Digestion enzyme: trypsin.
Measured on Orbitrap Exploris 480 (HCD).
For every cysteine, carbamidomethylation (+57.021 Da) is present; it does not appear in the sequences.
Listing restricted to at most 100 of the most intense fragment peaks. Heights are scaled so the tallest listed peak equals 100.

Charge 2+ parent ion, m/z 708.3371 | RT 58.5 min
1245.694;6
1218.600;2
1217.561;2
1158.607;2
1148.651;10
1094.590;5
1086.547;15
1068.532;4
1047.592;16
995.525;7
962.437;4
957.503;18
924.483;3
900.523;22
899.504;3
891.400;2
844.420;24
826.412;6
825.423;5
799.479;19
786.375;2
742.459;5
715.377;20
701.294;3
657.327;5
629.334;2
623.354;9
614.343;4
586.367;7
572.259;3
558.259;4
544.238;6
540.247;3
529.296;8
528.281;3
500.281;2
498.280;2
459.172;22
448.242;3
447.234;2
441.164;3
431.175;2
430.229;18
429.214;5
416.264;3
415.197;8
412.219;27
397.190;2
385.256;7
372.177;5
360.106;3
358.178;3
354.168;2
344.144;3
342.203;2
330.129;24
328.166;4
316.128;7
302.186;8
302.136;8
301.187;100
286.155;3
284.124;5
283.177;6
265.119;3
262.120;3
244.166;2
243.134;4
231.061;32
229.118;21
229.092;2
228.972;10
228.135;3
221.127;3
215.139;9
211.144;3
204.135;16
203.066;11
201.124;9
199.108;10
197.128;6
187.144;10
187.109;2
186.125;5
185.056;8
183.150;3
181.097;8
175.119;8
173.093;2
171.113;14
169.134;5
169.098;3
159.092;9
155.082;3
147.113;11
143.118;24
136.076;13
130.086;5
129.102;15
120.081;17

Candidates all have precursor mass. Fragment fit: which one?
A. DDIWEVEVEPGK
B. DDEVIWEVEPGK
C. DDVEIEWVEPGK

C.

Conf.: 99%
Explained peaks:
y1: 147.113
y2: 204.135
y3: 301.187
y4: 430.229
y5: 529.296
y6: 715.377
y7: 844.420
y8: 957.503
y9: 1086.547
b2: 231.061
b3: 330.129
b4: 459.172
b5: 572.259
b6: 701.294
y1-H2O: 129.102
y1-NH3: 130.086
y2-H2O: 186.125
y2-NH3: 187.109
y3-H2O: 283.177
y4-H2O: 412.219
y7-H2O: 826.412
y9-H2O: 1068.532
b4-H2O: 441.164
a2: 203.066
a3: 302.136
a4: 431.175
int. PG: 155.082
int. VE-CO: 201.124
int. EI-CO: 215.139
int. VE: 229.118
int. EI: 243.134
int. EPG: 284.124
int. WV: 286.155
int. EW: 316.128
int. VEI: 342.203
int. DVE: 344.144
int. EIE-H2O: 354.168
int. EIE: 372.177
int. EWV-H2O: 397.190
int. EWV: 415.197
int. IEW: 429.214
int. IEWV: 528.281
int. EWVE: 544.238
int. EIEW: 558.259
imm. W: 159.092